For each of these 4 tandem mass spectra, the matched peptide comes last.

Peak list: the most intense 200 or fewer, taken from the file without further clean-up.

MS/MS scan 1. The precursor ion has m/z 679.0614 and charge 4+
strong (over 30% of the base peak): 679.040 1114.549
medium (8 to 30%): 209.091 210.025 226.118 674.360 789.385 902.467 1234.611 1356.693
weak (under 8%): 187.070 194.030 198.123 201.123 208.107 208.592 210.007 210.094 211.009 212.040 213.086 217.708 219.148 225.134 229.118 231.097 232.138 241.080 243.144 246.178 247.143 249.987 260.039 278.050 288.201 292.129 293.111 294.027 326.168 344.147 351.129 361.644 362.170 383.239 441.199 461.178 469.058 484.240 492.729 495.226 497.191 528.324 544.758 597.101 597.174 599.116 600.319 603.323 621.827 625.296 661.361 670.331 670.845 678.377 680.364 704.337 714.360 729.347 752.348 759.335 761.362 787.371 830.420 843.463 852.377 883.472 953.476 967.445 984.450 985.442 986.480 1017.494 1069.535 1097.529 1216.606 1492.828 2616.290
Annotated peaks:
* 246.178 = y2 +VK
* 383.239 = y3 +H
* 729.347 = y7
* 967.445 = y9 +HT
* 484.240 = y9^2
* 1234.611 = y12 +PGL
* 761.362 = y15^2 +ATD
* 247.143 = b2 +VF
* 362.170 = b3 +D
* 704.337 = b7
* 625.296 = y6-NH3
* 1216.606 = y12-H2O
* 752.348 = y15-H2O^2
* 787.371 = b8-H2O
* 219.148 = a2
Putative peptide: VFDLGGDTEEEATDPGLHTSGSDHVK [0.90]
Explained intensity: 10%

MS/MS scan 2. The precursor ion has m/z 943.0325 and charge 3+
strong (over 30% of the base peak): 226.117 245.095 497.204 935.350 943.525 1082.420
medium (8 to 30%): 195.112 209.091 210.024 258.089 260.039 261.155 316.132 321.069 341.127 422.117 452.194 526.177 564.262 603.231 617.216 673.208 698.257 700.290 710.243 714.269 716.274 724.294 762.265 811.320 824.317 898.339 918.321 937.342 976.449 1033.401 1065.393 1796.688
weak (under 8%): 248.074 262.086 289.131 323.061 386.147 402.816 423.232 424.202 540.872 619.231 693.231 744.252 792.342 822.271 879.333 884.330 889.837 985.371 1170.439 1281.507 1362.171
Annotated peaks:
* 261.155 = y2 +NK
* 564.262 = y5 +SSE
* 724.294 = y6 +C(cam)
* 884.330 = y7 +C(cam)
* 985.371 = y8 +T
* 1082.420 = y9 +P
* 1281.507 = y11 +AQ
* 898.339 = y15^2
* 289.131 = b2 +KC(cam)
* 710.243 = b5 +TC(cam)C(cam)
* 935.350 = b7 +PQ
* 1065.393 = y9-NH3
* 889.837 = y15-NH3^2
* 918.321 = b7-NH3
* 937.342 = p-NH3^3
* 386.147 = int C(cam)PQ
* 422.117 = int C(cam)TC(cam)
* 452.194 = int PPPC(cam)
* 617.216 = int PC(cam)C(cam)AQ
* 693.231 = int PTC(cam)C(cam)SS
* 714.269 = int PPC(cam)C(cam)AQ
Putative peptide: KC(cam)TC(cam)C(cam)PQPPPC(cam)C(cam)AQPTC(cam)C(cam)SSENK [0.99]
Explained intensity: 39%

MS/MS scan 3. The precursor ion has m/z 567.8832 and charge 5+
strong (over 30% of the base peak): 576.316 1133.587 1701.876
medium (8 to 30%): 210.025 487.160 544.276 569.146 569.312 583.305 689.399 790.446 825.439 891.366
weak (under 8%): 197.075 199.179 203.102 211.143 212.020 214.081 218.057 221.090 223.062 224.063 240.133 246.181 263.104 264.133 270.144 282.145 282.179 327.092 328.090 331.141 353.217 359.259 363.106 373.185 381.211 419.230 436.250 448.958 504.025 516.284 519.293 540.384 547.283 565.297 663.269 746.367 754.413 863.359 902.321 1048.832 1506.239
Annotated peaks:
* 246.181 = y2 +VK
* 359.259 = y3 +L
* 519.293 = y4 +C(cam)
* 576.316 = y5 +G
* 689.399 = y6 +L
* 790.446 = y7 +T
* 203.102 = b2 +TT
* 583.305 = b6
* 746.367 = b7 +Y
* 436.250 = y8-H2O^2
* 282.145 = b3-H2O
* 565.297 = b6-H2O
* 282.179 = int PLA
* 331.141 = int LGC(cam)
* 381.211 = int PPSV
* 487.160 = int PGC(cam)GD
* 544.276 = int PPSVY
Putative peptide: TTPPSVYPLAPGC(cam)GDTTGSSVTLGC(cam)LVK [0.90]
Explained intensity: 34%

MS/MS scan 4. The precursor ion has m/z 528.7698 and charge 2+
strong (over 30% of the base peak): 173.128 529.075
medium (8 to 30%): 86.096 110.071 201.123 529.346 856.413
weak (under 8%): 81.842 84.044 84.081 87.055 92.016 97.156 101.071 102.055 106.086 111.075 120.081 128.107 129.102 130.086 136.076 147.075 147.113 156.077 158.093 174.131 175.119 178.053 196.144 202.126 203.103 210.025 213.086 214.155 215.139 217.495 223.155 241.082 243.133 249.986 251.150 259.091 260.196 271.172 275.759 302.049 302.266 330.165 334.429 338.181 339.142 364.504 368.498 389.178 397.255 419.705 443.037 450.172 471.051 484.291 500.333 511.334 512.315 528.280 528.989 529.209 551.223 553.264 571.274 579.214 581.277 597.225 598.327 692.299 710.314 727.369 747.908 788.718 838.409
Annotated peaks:
* 147.113 = y1 +K
* 260.196 = y2 +L
* 397.255 = y3 +H
* 484.291 = y4 +S
* 598.327 = y5 +N
* 727.369 = y6 +E
* 856.413 = y7 +E
* 201.123 = b2 +SL
* 330.165 = b3 +E
* 129.102 = y1-H2O
* 130.086 = y1-NH3
* 838.409 = y7-H2O
* 419.705 = y7-H2O^2
* 173.128 = a2
* 215.139 = int LE-CO
* 223.155 = int HL-CO
* 241.082 = int EE-H2O
* 243.133 = int LE
* 251.150 = int HL
* 259.091 = int EE
* 338.181 = int SHL
* 339.142 = int NSH
* 84.044 = immonium E-H2O
* 84.081 = immonium K-NH3
* 86.096 = immonium L/I
* 87.055 = immonium N
* 102.055 = immonium E
* 110.071 = immonium H
* 111.075 = immonium H M+1
* 174.131 = a2 M+1
* 202.126 = b2 M+1
Putative peptide: SLEENSHLK [0.99]
Explained intensity: 60%

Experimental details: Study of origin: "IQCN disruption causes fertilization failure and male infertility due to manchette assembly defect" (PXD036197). The specimen is from Mus musculus. The study examines how loss of the IQ-motif protein IQCN causes sperm head defects and fertilization failure. Calmodulin was immunoprecipitated from testes of wild-type and Iqcn knockout mice (two per group) and co-precipitated proteins were quantified label-free by LC-MS to find calmodulin-binding proteins altered by IQCN loss. Protein digestion was performed with trypsin. Mass spectrometer: Q Exactive HF. Processing: isotope clusters collapsed and converted to charge 1; other peaks left as measured.